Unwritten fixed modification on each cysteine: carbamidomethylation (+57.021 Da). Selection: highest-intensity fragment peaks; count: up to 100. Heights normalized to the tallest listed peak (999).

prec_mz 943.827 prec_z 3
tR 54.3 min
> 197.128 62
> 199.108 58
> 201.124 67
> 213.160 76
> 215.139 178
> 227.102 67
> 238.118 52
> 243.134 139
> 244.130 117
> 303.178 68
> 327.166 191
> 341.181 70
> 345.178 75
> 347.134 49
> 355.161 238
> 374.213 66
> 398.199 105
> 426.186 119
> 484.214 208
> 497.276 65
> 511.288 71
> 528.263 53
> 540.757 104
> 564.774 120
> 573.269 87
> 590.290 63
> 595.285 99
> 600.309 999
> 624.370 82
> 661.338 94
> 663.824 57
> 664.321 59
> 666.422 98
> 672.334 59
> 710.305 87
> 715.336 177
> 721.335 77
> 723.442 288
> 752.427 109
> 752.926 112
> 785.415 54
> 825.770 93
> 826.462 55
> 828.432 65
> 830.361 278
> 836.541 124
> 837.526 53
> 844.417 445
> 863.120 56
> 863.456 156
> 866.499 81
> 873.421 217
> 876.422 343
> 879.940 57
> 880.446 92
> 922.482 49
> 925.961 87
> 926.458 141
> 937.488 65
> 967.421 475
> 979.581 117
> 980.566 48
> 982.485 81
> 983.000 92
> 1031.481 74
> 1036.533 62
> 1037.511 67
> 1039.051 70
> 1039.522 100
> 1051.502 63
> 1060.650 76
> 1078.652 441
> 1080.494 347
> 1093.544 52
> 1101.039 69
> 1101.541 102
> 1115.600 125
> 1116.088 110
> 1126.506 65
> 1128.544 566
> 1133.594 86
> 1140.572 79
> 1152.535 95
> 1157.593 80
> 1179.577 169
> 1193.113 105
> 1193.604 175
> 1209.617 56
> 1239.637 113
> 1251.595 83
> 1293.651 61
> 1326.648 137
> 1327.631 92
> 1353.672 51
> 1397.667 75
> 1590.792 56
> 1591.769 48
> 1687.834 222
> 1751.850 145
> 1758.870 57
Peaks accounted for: 374.213 -> y3; 600.309 -> y5; 715.336 -> y6; 830.361 -> y7; 967.421 -> y8; 484.214 -> y8^2; 1080.494 -> y9; 540.757 -> y9^2; 1179.577 -> y10; 590.290 -> y10^2; 1326.648 -> y11; 663.824 -> y11^2; 1397.667 -> y12; 1751.850 -> y15; 876.422 -> y15^2; 925.961 -> y16^2; 982.485 -> y17^2; 1039.051 -> y18^2; 863.120 -> y23^3; 243.134 -> b2; 866.499 -> b8; 979.581 -> b9; 1078.652 -> b10; 752.427 -> b14^2; 1115.600 -> b20^2; 1060.650 -> b10-H2O; 215.139 -> a2; 197.128 -> int. VP; 199.108 -> int. PE-CO; 213.160 -> int. LV; 227.102 -> int. PE; 341.181 -> int. PDK; 355.161 -> int. PEQ; 573.269 -> int. PEQAF; 666.422 -> int. PDKLLV; 672.334 -> int. PEQAFV; 664.321 -> y11^2 13C; 752.926 -> b14^2 13C; 863.456 -> y23^3 13C; 926.458 -> y16^2 13C
Best hit: EILGPDKLLVPEQAFVLHDDPEQAR (confidence 99%)
Chemical formula: C127H201N33O40 | Calculated mass: 2828.4709 Da | Explained intensity: 51% | Protein: Luciferase-like domain-containing protein (FRAAL0072, Q0RUI5) | Neutral mass: 2828.459 Da | Residues the ladder does not order: E1-I2, L3-K7, P11-Q13, P21-E22, Q23-R25
Likely interfering peptide: SGVTVAIEDVVAPPNKAEILDDYEQR, charge 3, m/z 943.48; its peaks: 244.130 -> b3; 303.178 -> y2; 345.178 -> b4; 595.285 -> y4; 710.305 -> y5; 1051.502 -> y8; 1687.834 -> y14; 1758.870 -> y15

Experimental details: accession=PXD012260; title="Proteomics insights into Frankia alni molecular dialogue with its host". Sample from Frankia alni ACN14a. Sample conditions: strain: ACN14a. Enzymatic digestion was performed using trypsin. Tandem mass spectra were obtained on Q Exactive.